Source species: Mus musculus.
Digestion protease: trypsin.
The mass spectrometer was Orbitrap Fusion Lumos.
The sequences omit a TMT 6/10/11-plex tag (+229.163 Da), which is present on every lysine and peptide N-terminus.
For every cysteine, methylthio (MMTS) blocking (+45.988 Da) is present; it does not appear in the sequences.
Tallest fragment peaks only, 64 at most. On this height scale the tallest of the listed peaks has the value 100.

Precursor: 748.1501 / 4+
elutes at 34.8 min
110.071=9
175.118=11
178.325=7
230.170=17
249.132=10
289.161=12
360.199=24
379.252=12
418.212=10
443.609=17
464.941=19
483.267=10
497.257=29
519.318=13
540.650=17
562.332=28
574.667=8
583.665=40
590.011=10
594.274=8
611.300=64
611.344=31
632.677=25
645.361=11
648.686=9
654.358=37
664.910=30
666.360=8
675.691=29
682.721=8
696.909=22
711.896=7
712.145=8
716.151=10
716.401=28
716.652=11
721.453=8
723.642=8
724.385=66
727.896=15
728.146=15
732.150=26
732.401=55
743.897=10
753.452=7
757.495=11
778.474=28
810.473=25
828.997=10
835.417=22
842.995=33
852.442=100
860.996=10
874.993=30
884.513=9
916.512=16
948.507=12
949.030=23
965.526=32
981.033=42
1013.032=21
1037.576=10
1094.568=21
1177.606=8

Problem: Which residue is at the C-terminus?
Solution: The residue is arginine (R).

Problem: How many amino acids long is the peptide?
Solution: Length: 19 residues.

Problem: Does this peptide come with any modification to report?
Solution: Yep: oxidation on M3 and oxidation on M10.

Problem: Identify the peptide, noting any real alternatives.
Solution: KKM(ox)EGDLNEM(ox)EIQLNHANR
Confidence: firm, 99%

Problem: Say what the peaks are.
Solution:
852.442: y7
724.385: y6
611.300: y5
732.401: parent-CH4SO⁴⁺ iso1
583.665: b9³⁺
965.526: y8
874.993: b9²⁺
675.691: b11³⁺
497.257: y4
732.150: parent-CH4SO⁴⁺
632.677: b10³⁺
810.473: b8²⁺
360.199: y3
835.417: y7-NH3
696.909: b6²⁺
1013.032: b11²⁺
1094.568: y9
464.941: b6³⁺
540.650: b8³⁺
230.170: tag ion
289.161: y2
948.507: b10²⁺
175.118: y1
483.267: y8²⁺
418.212: y7-NH3²⁺
249.132: y4²⁺
743.897: parent-NH3⁴⁺
110.071: imm H
594.274: y5-NH3
1177.606: y10-CH4SO
753.452: b7²⁺

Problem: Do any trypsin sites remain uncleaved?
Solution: The enzyme failed to cut after K1 and K2, giving a count of 2.

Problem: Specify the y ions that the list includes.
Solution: y1, y2, y3, y4, y5, y6, y7, y8 and y9.

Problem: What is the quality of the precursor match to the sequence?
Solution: Compared with the calculated m/z (748.1505), the error amounts to -0.6 ppm.